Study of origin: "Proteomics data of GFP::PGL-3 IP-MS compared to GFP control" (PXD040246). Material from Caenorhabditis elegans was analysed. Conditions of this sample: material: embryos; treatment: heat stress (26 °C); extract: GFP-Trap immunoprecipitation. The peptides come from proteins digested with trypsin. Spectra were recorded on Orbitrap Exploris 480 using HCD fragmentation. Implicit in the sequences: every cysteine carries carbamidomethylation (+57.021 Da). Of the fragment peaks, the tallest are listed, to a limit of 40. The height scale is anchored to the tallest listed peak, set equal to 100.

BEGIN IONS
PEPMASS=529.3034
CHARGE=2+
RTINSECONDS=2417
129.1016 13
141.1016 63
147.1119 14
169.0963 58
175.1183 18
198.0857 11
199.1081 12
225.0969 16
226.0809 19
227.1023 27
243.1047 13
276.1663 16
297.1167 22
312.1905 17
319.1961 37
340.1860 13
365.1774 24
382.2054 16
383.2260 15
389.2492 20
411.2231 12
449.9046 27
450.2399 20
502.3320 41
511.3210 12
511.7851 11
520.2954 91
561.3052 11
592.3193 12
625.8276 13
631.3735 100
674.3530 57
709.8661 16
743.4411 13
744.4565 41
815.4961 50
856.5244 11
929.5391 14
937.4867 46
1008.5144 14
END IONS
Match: QNAIELLTR (prob. 0.99)
Theoretical neutral mass: 1056.5928 Da | Precursor mass error: -0.5 ppm | Bond coverage: 8 of 8
Matched peaks: y1 (175.12), b2-H2O (225.10), b2-NH3 (226.08), b2 (243.10), y2 (276.17), b3-NH3 (297.12), y3 (389.25), y4 (502.33), parent-H2O++ (520.30), y5 (631.37), y6 (744.46), y7 (815.50), y8 (929.54)